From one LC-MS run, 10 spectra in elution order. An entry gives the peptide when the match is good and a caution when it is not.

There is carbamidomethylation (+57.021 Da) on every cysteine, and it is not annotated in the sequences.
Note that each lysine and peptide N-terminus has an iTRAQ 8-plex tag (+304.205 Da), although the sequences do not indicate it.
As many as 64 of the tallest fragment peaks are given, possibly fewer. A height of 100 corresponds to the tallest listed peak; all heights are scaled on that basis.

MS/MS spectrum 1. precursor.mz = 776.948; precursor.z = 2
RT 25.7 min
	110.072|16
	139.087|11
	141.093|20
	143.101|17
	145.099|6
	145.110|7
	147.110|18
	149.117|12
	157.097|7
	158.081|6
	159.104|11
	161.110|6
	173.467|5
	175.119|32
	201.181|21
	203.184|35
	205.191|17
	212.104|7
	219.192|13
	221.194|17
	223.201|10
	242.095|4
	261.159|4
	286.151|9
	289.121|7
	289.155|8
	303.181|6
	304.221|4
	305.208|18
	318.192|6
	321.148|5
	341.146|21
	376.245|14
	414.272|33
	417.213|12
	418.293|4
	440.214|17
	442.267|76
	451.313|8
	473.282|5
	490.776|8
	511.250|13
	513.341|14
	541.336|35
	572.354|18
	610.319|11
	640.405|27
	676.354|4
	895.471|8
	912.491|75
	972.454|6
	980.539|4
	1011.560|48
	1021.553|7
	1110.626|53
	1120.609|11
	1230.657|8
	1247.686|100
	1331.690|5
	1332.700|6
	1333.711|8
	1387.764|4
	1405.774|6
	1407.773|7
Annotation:
110.072 imm(H)
175.119 y1+
212.104 PN internal
286.151 y2-NH3+
303.181 y2+
341.146 PNE internal
414.272 a1+
440.214 VPNE internal
442.267 b1+
473.282 y4+
490.776 b6++
511.250 PNEVA internal
513.341 a2+
541.336 b2+
572.354 y5+
610.319 PNEVAV internal
640.405 b3+
895.471 y8-NH3+
912.491 y8+
980.539 b6+
1011.560 y9+
1110.626 y10+
Peptide call: HVVPNEVAVQR picked at isotope +1
How sure: secure

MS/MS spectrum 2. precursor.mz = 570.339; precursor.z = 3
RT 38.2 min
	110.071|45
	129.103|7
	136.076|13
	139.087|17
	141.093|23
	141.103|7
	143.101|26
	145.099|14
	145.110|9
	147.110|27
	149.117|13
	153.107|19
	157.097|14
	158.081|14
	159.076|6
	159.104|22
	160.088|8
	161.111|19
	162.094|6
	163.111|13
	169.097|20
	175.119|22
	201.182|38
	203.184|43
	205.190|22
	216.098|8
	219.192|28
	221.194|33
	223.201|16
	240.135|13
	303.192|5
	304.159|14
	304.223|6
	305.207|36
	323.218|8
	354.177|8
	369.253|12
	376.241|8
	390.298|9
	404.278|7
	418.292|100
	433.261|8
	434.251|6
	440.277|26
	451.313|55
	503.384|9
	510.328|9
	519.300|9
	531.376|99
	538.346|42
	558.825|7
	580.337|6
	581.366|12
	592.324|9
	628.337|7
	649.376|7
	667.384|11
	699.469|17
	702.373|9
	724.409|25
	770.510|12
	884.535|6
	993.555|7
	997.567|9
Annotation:
354.177 PAAN internal
390.298 a1+
418.292 b1+
451.313 y1+
503.384 a2+
531.376 b2+
538.346 y2+
649.376 y3-H2O+
667.384 y3+
699.469 b4+
724.409 y4+
770.510 b5+
884.535 b6+
Peptide call: LIPAANTGESK
How sure: secure

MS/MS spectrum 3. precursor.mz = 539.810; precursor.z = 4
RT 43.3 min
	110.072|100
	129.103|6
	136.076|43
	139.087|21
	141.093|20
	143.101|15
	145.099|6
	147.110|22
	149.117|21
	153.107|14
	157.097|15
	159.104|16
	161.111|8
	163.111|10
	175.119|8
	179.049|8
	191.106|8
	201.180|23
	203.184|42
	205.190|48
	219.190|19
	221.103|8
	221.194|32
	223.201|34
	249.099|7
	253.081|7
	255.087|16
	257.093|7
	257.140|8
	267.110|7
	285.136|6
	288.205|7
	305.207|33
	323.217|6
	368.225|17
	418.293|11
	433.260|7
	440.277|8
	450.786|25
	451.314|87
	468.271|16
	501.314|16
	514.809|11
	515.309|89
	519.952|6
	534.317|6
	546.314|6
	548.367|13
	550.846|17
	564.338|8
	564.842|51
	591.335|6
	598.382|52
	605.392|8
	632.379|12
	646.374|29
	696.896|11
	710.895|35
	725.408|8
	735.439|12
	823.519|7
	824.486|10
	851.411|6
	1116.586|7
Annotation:
110.072 imm(H)
136.076 imm(Y)
368.225 y3++
440.277 a1+
450.786 b2++
451.314 y1+
468.271 b1+
515.309 b3++
519.952 b7+++
564.842 b4++
598.382 y2+
646.374 b5++
710.895 b6++
735.439 y3+
Peptide call: YKEVYEHFK picked at isotope +1
How sure: secure

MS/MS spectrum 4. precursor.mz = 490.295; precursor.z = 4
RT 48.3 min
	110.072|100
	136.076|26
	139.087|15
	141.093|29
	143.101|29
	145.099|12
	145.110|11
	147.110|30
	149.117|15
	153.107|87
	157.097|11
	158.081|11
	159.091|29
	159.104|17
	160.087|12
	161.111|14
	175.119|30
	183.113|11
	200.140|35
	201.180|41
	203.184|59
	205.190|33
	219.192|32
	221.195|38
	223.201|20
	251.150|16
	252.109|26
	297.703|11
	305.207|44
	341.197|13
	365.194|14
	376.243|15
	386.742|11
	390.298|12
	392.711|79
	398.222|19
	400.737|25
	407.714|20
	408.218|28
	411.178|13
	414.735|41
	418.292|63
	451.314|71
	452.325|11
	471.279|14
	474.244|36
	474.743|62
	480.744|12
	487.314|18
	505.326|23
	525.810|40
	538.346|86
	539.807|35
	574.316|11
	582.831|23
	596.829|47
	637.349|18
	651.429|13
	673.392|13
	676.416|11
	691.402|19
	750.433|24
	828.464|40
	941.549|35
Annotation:
110.072 imm(H)
159.091 imm(W)
365.194 LHN internal
390.298 a1+
398.222 b7+++
411.178 SWH internal
414.735 b4++
418.292 b1+
451.314 y1+
471.279 b5++
487.314 b2-H2O+
505.326 b2+
538.346 y2+
539.807 b6++
596.829 b7++
651.429 y3+
673.392 b3-H2O+
691.402 b3+
828.464 b4+
941.549 b5+
Peptide call: ISWHLHNLISK picked at isotope +2
How sure: secure

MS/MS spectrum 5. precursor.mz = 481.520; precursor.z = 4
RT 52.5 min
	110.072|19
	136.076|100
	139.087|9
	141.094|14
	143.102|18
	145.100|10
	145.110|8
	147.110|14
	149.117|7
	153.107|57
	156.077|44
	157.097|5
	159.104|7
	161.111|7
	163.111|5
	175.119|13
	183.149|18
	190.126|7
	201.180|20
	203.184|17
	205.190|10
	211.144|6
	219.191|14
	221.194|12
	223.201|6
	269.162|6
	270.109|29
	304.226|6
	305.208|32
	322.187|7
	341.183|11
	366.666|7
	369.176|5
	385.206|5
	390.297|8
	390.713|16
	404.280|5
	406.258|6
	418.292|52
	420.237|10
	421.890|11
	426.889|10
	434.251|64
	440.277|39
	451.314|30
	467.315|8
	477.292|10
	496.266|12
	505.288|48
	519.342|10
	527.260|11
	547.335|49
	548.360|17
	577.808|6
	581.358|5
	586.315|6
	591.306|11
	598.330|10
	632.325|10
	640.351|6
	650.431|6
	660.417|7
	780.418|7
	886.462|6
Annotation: -
Peptide call: no reliable match

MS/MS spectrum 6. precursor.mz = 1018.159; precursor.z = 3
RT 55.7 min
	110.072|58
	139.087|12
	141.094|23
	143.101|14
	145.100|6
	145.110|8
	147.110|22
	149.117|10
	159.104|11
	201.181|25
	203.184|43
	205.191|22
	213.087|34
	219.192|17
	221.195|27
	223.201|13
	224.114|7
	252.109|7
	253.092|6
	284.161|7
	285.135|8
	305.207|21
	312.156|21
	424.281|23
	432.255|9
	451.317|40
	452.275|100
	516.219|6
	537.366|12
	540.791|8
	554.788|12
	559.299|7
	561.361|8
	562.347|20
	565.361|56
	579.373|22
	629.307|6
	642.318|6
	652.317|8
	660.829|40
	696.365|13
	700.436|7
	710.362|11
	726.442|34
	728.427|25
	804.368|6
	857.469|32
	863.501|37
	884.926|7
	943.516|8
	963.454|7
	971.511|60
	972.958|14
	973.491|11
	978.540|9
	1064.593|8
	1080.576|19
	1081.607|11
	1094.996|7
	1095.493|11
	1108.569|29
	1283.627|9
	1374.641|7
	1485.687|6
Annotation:
110.072 imm(H)
213.087 PD internal
224.114 NH-CO internal
252.109 NH internal
253.092 DH internal
285.135 HF internal
312.156 PDV internal
424.281 a1+
432.255 y4++
451.317 y1+
452.275 b1+
537.366 a2+
554.788 b6++
561.361 y2-H2O+
562.347 y2-NH3+
565.361 b2+
579.373 y2+
642.318 y8++
652.317 b8-NH3++
660.829 b8++
700.436 a3+
710.362 b9++
726.442 y3+
728.427 b3+
857.469 b4+
863.501 y4+
884.926 b12++
943.516 a5+
971.511 b5+
1080.576 a6+
1094.996 b16++
1095.493 b16++ isotope
1108.569 b6+
1283.627 y8+
1485.687 y10+
Peptide call: FIYENHPDVFSDSSMDHFQK picked at isotope +1
How sure: secure

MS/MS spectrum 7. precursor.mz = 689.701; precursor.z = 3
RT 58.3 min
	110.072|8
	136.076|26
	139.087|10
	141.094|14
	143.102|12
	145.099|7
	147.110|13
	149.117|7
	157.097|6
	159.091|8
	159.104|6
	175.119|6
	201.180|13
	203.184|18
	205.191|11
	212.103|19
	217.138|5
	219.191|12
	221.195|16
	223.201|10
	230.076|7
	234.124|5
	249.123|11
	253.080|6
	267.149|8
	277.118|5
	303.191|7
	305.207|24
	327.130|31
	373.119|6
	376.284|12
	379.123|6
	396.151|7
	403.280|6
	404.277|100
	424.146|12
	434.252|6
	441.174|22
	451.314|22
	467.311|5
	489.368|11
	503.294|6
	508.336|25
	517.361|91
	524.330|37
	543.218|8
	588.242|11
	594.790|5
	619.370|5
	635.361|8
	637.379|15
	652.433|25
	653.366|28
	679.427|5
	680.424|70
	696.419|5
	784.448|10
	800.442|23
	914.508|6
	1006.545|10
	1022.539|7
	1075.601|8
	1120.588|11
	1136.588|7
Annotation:
136.076 imm(Y)
230.076 ND internal
249.123 YP(ox)-CO internal
277.118 YP(ox) internal
376.284 a1+
404.277 b1+
451.314 y1+
489.368 a2+
508.336 y2+
517.361 b2+
619.370 y3-H2O+
637.379 y3+
652.433 a3+
680.424 b3+
784.448 y4+
1022.539 b6+
1136.588 b7+
Peptide call: VLYP(ox)NDNFFEGK
How sure: uncertain

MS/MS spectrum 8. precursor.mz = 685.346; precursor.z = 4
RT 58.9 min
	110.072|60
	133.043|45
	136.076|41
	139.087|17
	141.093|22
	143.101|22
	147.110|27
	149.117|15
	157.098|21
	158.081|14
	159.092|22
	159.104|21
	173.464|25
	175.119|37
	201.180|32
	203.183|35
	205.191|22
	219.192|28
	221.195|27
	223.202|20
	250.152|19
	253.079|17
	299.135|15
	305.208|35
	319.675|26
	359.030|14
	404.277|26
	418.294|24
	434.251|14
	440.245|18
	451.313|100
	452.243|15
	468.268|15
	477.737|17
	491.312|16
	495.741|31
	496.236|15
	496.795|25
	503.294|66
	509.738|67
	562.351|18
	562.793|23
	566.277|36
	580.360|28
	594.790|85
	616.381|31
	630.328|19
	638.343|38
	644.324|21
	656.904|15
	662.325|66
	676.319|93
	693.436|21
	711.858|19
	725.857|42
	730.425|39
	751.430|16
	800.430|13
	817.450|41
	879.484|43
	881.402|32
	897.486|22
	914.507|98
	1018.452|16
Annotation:
110.072 imm(H)
133.043 imm(C(cam))
136.076 imm(Y)
159.092 imm(W)
175.119 y1+
299.135 PSN internal
452.243 b1+
503.294 y5+
509.738 b5++
566.277 b6++
594.790 b7++
616.381 y6+
676.319 b8++
725.857 b9++
730.425 y7+
800.430 y8-NH3+
817.450 y8+
881.402 b4+
897.486 y9-NH3+
914.507 y9+
1018.452 b5+
Peptide call: M(ox)WNEHLGYVLTCPSNLGTGLR
How sure: secure

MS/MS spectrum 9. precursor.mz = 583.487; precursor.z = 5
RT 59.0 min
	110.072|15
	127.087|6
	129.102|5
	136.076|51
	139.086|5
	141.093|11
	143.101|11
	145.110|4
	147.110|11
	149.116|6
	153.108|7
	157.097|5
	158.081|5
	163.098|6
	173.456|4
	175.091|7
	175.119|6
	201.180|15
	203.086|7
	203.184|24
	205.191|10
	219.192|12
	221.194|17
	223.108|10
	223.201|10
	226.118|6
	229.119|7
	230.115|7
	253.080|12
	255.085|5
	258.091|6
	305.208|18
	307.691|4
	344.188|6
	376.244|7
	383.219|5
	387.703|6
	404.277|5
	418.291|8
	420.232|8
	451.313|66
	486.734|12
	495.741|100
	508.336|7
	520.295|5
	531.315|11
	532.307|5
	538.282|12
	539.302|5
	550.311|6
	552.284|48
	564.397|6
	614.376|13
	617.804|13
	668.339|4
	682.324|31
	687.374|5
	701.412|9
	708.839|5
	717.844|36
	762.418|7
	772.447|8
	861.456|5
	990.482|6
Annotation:
110.072 imm(H)
136.076 imm(Y)
175.091 AM-CO internal
203.086 AM internal
229.119 DL internal
307.691 y2++
344.188 b4++
376.244 b1+
387.703 b5++
451.313 y1+
486.734 b7-H2O++
495.741 b7++
532.307 b3-H2O+
550.311 b3+
552.284 b8++
614.376 y2+
617.804 b9++
682.324 b10++
687.374 b4+
701.412 y3+
708.839 b11-H2O++
717.844 b11++
772.447 y4+
990.482 b7+
Peptide call: ASSHSTDLMEAMAMGSVEASYK picked at isotope +2
How sure: secure

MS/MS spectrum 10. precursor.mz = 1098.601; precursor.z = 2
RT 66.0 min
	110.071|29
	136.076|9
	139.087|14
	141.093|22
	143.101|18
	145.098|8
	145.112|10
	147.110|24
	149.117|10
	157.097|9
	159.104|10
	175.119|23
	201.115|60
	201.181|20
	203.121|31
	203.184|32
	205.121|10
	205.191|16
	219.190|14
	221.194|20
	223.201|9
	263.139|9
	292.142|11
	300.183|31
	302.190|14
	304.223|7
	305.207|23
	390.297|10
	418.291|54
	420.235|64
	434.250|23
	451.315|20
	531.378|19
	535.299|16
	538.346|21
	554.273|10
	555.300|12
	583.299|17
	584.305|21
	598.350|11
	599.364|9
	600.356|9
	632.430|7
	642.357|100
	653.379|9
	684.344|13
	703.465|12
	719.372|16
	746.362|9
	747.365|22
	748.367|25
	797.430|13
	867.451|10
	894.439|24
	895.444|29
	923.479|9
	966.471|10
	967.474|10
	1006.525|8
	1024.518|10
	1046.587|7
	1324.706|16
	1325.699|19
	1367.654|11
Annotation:
110.071 imm(H)
175.119 y1+
390.297 a1+
418.291 b1+
531.378 b2+
632.430 b3+
642.357 y6+
703.465 b4+
894.439 y8+
895.444 y8+ isotope
Peptide call: LITAIGDVVN(deam)HDPVVGDR picked at isotope +1
How sure: uncertain
Lower-ranked matches: LITAIGDVVNHDPVVGDR picked at isotope +2 (outside chance)
A deamidated peptide is hard to tell from a heavier isotope of the unmodified one.

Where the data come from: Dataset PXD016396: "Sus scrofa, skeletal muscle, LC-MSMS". The sample is from Sus scrofa domesticus. Experimental condition: run type: fraction series; strain: Duroc x Landrace x Large White crossbred; material: longissimus dorsi skeletal muscle; multiplexed diets: control (1.31% lysine), lysine deficiency (0.83% lysine), lysine rescue, pooled reference; fraction: 14. Peptides were produced with trypsin as the protease. The peptide ions were fragmented by HCD; the mass spectrometer was Orbitrap Fusion.